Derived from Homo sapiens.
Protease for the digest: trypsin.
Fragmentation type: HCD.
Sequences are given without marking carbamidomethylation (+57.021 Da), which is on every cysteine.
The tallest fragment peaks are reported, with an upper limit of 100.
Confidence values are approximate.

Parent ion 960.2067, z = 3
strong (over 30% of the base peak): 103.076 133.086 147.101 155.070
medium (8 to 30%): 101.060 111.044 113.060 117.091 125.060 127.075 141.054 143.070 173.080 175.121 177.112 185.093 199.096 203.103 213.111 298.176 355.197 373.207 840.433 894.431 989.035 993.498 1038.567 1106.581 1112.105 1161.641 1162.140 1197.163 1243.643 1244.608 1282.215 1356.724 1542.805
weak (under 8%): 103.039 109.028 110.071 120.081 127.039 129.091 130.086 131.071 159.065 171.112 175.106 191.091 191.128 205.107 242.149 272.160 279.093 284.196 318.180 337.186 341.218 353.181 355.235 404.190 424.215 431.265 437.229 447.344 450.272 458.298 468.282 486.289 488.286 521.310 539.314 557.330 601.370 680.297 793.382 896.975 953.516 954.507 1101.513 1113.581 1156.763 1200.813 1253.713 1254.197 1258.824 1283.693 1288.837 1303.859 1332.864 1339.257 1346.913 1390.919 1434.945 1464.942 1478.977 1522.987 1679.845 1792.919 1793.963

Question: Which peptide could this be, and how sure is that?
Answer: TTLGIAVFVAILHWLHLVTLFENDR, probability 99%

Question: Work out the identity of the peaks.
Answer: 175.121 is y1, 404.190 is y3, 680.297 is y5, 793.382 is y6, 894.431 is y7, 993.498 is y8, 1106.581 is y9, 1243.643 is y10, 1356.724 is y11, 1542.805 is y12, 1679.845 is y13, 840.433 is y13++, 896.975 is y14++, 953.516 is y15++, 989.035 is y16++, 1038.567 is y17++, 1112.105 is y18++, 1161.641 is y19++, 1197.163 is y20++, 1253.713 is y21++, 1282.215 is y22++, 203.103 is b2, 373.207 is b4, 486.289 is b5, 557.330 is b6, 185.093 is b2-H2O, 298.176 is b3-H2O, 355.197 is b4-H2O, 468.282 is b5-H2O, 539.314 is b6-H2O, 175.106 is a2, 458.298 is a5, 242.149 is int. GIA, 272.160 is int. TLG, 284.196 is int. LGI, 318.180 is int. AVF, 341.218 is int. GIAV, 355.235 is int. LGIA, 431.265 is int. IAVF, 437.229 is int. LHW, 110.071 is imm H, 120.081 is imm F, 1162.140 is y19++ isotope

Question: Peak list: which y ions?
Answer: y1, y3, y5, y6, y7, y8, y9, y10, y11, y12, y13, y14, y15, y16, y17, y18, y19, y20, y21 and y22.

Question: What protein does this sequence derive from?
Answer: Probable C-mannosyltransferase DPY19L2 (DPY19L2, Q6NUT2), residues 108 to 132.

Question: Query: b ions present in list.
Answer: b2, b4, b5 and b6.

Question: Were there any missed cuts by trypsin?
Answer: It has none.